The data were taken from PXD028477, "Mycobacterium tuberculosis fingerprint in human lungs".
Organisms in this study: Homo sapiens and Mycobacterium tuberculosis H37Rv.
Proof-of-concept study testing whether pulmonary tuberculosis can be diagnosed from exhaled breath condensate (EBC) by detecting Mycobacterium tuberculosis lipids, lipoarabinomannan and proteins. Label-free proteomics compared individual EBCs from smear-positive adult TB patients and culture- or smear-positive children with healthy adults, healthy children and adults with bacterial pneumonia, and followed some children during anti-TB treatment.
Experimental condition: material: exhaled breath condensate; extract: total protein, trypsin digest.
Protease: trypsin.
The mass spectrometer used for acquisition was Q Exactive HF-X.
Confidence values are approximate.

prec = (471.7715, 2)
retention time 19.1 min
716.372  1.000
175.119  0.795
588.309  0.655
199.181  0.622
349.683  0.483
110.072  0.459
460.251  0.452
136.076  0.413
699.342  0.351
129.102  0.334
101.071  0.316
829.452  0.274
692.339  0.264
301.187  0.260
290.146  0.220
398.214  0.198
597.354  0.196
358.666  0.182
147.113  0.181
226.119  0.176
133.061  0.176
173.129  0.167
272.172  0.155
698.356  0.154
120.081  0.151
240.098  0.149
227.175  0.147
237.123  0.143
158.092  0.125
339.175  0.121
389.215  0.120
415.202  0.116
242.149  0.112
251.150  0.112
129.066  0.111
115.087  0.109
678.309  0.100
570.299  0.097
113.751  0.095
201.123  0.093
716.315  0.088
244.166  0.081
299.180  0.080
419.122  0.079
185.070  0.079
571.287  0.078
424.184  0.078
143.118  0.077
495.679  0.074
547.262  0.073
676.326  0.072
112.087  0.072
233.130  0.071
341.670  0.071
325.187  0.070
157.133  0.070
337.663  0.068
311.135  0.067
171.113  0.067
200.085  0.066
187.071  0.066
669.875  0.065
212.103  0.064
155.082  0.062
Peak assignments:
- y(1) +R, 175.119
- y(2) +D, 290.146
- y(3) +V, 389.215
- y(4) +A, 460.251
- y(5) +Q, 588.309
- y(6) +Q, 716.372
- y(7) +L, 829.452
- b(2) +IL, 227.175
- y(1)-NH3, 158.092
- y(5)-H2O, 570.299
- y(5)-NH3, 571.287
- y(6)-H2O, 698.356
- y(6)-NH3, 699.342
- y(6)-H2O(2+), 349.683
- a(2), 199.181
- int(AV-CO), 143.118
- int(AV), 171.113
- int(LQ), 242.149
- Q immonium, 101.071
- R-NH3 immonium, 112.087
Leading candidate: ILQQAVDR (0.98)
Precursor error: -1.0 ppm
Matched intensity: 51%
Bond coverage: 7 of 7
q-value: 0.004
Source protein: Uncharacterized HTH-type transcriptional regulator Rv1556 (Rv1556, P9WMD1)
Position in protein: 142-149
Organism: Mycobacterium tuberculosis
Residues the ladder does not order: none